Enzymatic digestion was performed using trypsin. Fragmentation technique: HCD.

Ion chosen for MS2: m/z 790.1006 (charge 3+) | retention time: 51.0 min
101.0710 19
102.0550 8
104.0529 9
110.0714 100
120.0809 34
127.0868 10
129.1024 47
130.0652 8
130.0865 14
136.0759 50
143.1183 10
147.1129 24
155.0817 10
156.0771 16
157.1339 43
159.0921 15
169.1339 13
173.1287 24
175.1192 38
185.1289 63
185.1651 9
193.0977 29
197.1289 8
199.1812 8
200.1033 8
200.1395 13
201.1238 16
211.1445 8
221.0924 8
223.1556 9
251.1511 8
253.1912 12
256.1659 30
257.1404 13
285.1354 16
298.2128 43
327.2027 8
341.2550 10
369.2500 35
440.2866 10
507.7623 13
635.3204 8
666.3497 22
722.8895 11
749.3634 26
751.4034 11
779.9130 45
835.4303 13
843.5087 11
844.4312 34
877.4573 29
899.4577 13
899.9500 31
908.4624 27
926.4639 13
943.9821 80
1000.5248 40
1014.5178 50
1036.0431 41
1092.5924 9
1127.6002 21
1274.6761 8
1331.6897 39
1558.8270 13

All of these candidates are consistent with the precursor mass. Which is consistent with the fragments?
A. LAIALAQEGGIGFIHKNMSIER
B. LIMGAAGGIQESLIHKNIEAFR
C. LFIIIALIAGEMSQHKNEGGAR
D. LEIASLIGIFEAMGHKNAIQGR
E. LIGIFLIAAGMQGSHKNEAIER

A.

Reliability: 0.99
Explained peaks:
175.1192 → y1
635.3204 → y5
749.3634 → y6
877.4573 → y7
1014.5178 → y8
507.7623 → y8²⁺
1127.6002 → y9
1274.6761 → y10
1331.6897 → y11
666.3497 → y11²⁺
722.8895 → y12²⁺
751.4034 → y13²⁺
1558.8270 → y14
779.9130 → y14²⁺
844.4312 → y15²⁺
908.4624 → y16²⁺
943.9821 → y17²⁺
1000.5248 → y18²⁺
1036.0431 → y19²⁺
1092.5924 → y20²⁺
185.1289 → b2
298.2128 → b3
369.2500 → b4
835.4303 → y15-H2O²⁺
899.4577 → y16-H2O²⁺
899.9500 → y16-NH3²⁺
157.1339 → a2
341.2550 → a4
173.1287 → int. SI-CO
200.1033 → int. AQ
201.1238 → int. SI
223.1556 → int. IH-CO
251.1511 → int. IH
256.1659 → int. AIA
101.0710 → imm. Q
102.0550 → imm. E
104.0529 → imm. M
110.0714 → imm. H
120.0809 → imm. F